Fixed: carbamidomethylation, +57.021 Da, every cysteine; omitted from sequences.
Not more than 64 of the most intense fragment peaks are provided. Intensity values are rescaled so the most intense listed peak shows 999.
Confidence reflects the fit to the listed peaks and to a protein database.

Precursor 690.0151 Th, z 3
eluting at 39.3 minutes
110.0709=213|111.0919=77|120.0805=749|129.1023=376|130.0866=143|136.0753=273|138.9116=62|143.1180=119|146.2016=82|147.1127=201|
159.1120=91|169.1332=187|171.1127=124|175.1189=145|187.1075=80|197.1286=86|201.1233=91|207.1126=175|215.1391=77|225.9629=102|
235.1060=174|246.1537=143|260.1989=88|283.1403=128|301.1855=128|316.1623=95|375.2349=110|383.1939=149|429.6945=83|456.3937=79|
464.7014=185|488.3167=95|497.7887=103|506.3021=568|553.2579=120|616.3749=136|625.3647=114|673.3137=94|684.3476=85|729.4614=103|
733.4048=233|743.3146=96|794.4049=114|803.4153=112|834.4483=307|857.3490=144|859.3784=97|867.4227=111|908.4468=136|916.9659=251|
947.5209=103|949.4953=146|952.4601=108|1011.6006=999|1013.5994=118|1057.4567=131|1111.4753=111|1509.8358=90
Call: PVADSTDGNAEPGQLQLSIR
P(correct): 99%
Modified residues: none
Formula: C86H142N26O33
Calculated monoisotopic mass: 2067.0233 Da
Mass error: +0.1 ppm
Explained intensity: 35%
Cleavages seen: 10 of 19
Peak assignments: 175.12 y1+, 375.23 y3+, 488.32 y4+, 616.37 y5+, 729.46 y6+, 1011.60 y9+, 506.30 y9++, 197.13 b2+, 383.19 b4+, 743.31 b8+, 857.35 b9+, 1057.46 b11+, 497.79 y9-NH3++, 553.26 b6-H2O+, 169.13 a2+, 684.35 precursor-NH3+++, 283.14 PGQ internal

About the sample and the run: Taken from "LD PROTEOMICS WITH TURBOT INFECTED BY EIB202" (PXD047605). Biological source: Scophthalmus maximus. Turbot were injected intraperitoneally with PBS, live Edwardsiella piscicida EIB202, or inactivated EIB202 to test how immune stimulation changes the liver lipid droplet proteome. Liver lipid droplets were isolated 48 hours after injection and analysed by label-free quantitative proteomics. Protease used: trypsin. The instrument in this experiment was Q Exactive HF; ions were fragmented by HCD.